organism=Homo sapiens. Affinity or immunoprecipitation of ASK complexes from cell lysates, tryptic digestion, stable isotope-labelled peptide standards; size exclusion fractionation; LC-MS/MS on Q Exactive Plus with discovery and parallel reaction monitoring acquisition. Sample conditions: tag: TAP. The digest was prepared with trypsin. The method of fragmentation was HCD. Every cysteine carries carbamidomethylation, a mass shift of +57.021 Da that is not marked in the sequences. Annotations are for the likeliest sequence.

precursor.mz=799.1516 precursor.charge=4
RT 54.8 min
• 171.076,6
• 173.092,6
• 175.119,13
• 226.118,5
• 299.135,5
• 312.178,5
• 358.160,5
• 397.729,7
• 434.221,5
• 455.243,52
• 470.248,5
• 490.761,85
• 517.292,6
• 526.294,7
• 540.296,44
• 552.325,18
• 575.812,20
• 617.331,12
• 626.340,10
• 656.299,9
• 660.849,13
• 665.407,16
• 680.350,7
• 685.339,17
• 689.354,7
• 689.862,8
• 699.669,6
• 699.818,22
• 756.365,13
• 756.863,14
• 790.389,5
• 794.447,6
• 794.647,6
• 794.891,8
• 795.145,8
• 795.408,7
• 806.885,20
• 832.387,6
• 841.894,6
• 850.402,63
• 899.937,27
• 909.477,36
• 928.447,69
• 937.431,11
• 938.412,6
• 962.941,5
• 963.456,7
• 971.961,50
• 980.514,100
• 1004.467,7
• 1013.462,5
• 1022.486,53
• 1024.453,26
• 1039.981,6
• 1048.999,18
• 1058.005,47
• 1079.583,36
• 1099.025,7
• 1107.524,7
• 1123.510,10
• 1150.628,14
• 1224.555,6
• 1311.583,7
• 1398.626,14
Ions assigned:
ion	m/z
y1	175.119
y2	312.178
y4	470.248
y6	685.339
y8	937.431
y9	1024.453
y10	1123.510
y12^2	656.299
y13	1398.626
y13^2	699.818
y14^2	756.365
y15^2	806.885
y16^2	850.402
y17^2	899.937
y18^2	928.447
y19^2	971.961
y20^2	1022.486
y21^2	1058.005
b5	552.325
b6	665.407
b7	794.447
b7^2	397.729
b8	909.477
b8^2	455.243
b9	980.514
b9^2	490.761
b10	1079.583
b10^2	540.296
b11	1150.628
b11^2	575.812
b12^2	626.340
y16-17^2	841.894
y19-17^2	963.456
y21-18^2	1048.999
y22-17^2	1099.025
b12-18^2	617.331
b13-18^2	660.849
b14-18^2	689.354
precursor-18^4	794.647
precursor-17^4	794.891
int. AT	173.092
int. PQ	226.118
int. IED	358.160
b14-18^2 iso1	689.862
y14^2 iso1	756.863
precursor-17^4 iso1	795.145
Possible sequences: {"RPQAVIEDAVATSGVSTLSSTVSHDSQSAHR": 0.99}
Error: +0.4 ppm
Matched intensity: 91%
Cleavages seen: 22 of 30
From protein: Mitogen-activated protein kinase kinase kinase 5 (MAP3K5, Q99683)
Location: 1209-1239
Taxon: Homo sapiens
Measured neutral mass: 3192.577 Da
Stretches of unproven order: R1-V5, S20-T21, H24-D25, S26-Q27, S28-A29